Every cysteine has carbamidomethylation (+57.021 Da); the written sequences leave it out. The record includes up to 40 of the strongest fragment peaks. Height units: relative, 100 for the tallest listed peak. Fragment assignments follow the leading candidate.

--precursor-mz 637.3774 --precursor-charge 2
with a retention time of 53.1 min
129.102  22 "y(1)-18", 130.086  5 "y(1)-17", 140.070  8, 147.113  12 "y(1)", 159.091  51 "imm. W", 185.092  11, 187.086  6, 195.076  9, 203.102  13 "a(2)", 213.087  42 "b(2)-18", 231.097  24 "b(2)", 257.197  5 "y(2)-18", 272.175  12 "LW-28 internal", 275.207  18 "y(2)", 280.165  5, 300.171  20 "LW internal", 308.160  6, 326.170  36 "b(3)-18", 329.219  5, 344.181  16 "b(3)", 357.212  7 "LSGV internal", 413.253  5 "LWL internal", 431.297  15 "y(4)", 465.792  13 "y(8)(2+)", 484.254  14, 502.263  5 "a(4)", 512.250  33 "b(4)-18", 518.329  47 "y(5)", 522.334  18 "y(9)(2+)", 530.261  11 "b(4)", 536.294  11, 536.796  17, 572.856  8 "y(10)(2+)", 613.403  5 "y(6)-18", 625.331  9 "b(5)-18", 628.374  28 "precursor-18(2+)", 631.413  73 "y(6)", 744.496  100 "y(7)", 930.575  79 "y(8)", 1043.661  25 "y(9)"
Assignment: ETLWLLSGVKK (confidence 99%)
PTMs: none | Elemental formula: C60H100N14O16 | Explained intensity: 89% | Source protein: Gamma-tubulin complex component 5 (TUBGCP5, Q96RT8) | Position in protein: 273-283 | Neutral mass: 1272.740 Da | Order taken from the database: G8-V9

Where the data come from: Sample from Homo sapiens. The sample was digested using trypsin. Fragmentation used: HCD.